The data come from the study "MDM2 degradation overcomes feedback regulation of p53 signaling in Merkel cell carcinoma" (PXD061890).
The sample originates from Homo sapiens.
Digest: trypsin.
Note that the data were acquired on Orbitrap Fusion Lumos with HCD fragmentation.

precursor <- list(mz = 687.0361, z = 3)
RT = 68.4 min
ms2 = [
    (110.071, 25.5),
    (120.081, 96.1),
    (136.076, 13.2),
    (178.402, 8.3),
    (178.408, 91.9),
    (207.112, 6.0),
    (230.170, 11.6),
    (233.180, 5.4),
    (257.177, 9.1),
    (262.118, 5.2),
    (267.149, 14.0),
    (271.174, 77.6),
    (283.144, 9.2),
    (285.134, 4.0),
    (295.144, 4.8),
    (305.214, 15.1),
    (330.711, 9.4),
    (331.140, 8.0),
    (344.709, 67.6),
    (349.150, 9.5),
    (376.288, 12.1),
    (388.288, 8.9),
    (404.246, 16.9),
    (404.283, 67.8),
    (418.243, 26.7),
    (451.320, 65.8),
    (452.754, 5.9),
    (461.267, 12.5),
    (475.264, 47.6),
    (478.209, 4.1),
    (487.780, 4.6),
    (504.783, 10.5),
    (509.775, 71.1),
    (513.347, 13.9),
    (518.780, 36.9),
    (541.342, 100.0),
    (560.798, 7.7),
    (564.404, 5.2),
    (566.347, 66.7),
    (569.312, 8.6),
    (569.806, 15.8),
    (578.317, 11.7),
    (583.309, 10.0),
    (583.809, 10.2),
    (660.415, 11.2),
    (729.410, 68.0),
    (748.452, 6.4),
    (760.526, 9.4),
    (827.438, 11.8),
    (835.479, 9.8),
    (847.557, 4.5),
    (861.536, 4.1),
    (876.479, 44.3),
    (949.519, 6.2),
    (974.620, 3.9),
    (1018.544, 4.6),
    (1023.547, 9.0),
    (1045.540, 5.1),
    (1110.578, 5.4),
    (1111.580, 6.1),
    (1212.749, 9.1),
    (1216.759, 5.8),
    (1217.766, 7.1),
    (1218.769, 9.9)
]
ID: [TMTpro]-VHFFNSFFYDK[TMTpro], firm
Mods: a TMTpro tag on the N-terminus and a TMTpro tag on K11 | Theoretical neutral mass: 2058.0860 Da | Mass error: +0.2 ppm | Backbone bonds with an ion: 10 of 10 | From protein: Sentrin-specific protease 3 (SENP3, Q9H4L4) | Location: 422-432 | Neutral mass: 2058.086 Da
Peak annotations:
m/z 110.071: Imm-H
m/z 120.081: Imm-F
m/z 136.076: Imm-Y
m/z 262.118: int FN
m/z 267.149: int FF-CO
m/z 271.174: b2++
m/z 285.134: int HF
m/z 295.144: int FF
m/z 305.214: cleaved tag
m/z 331.140: int FNS-H2O
m/z 344.709: b3++
m/z 349.150: int FNS
m/z 376.288: a1+
m/z 404.283: b1+
m/z 418.243: b4++
m/z 451.320: y1+
m/z 475.264: b5++
m/z 509.775: b6-H2O++
m/z 513.347: a2+
m/z 518.780: b6++
m/z 541.342: b2+
m/z 566.347: y2+
m/z 583.309: b7-H2O++
m/z 583.809: b7-H2O++ isotope
m/z 660.415: a3+
m/z 729.410: y3+
m/z 835.479: b4+
m/z 876.479: y4+
m/z 949.519: b5+
m/z 1018.544: b6-H2O+
m/z 1023.547: y5+
m/z 1110.578: y6+
m/z 1111.580: y6+ isotope